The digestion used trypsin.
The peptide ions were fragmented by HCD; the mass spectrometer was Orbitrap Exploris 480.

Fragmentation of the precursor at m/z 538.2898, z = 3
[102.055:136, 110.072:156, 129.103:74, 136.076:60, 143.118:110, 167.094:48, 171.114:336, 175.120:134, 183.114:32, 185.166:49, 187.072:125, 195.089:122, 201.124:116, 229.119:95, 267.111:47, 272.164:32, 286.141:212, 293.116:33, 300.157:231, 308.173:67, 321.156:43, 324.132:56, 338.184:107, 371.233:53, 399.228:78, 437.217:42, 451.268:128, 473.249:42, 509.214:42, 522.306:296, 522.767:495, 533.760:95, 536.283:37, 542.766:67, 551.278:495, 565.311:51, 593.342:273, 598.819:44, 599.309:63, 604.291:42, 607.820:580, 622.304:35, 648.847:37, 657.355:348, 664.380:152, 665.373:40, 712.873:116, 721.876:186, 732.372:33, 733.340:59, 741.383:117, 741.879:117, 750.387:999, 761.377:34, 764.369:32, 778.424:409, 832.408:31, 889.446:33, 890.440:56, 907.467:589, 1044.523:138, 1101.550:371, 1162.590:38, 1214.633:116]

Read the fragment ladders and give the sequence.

The uncharged mass of the precursor at m/z 538.2898 (3+) is 1611.848 Da.

Series: y; read from: C-terminus; start: water plus a proton (19.018):
y1 175.120: +156.102 = R
y2 338.184: +163.064 = Y
y3 451.268: +113.084 = L/I
y4 522.306: +71.038 = A
y5 593.342: +71.036 = A
y6 664.380: +71.038 = A
y7 778.424: +114.044 = N
y8 907.467: +129.043 = E
y9 1044.523: +137.056 = H
y10 1101.550: +57.027 = G
y11 1214.633: +113.083 = L/I
End of the y ladder to MH+: 398.22 = residues left unassigned

b fragments, read from the N-terminus, starting with one proton (1.007):
b2 171.114: +170.107 = tentatively A + V, or G + L/I, order unknown
b3 300.157: +129.043 = E
b4 399.228: +99.071 = V
b ion 1162.590: +763.362 = residues left unassigned
Mass difference, last b ion to MH+ minus H2O: 432.25 = residues left unassigned

What the steps support is [170.107]EVLGHENAAALYR; they leave the rest open. Each L may be isoleucine.

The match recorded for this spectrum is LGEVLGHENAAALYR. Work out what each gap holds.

170.107 Da is LG, whose residues add up to 170.106.
The whole peptide comes to 1611.837 Da, against 1611.848 measured.

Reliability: 0.99
Peaks accounted for:
y14 2+ 750.39
y8 907.47
y11 2+ 607.82
y9 2+ 522.77
y10 2+ 551.28
y7 778.42
y10 1101.55
y12 2+ 657.36
b2 171.11
y4 522.31
y5 593.34
b3 300.16
int. GEV 286.14
y13 2+ 721.88
immonium H 110.07
y6 664.38
y9 1044.52
immonium E 102.06
y1 175.12
y3 451.27
int. GE 187.07
int. GH 195.09
y14-H2O 2+ 741.38
y14-NH3 2+ 741.88
y11 1214.63
y13-H2O 2+ 712.87
int. EV-CO 201.12
a2 143.12
y2 338.18
int. EV 229.12
b4 399.23
int. LGH 308.17
y10-NH3 2+ 542.77
y11-NH3 2+ 599.31
immonium Y 136.08
int. GHE 324.13
y8-NH3 890.44
a4 371.23
int. GH-CO 167.09
int. HE 267.11
y11-H2O 2+ 598.82
y2-NH3 321.16
int. LGHE 437.22
b12 1162.59
y12-NH3 2+ 648.85
a3 272.16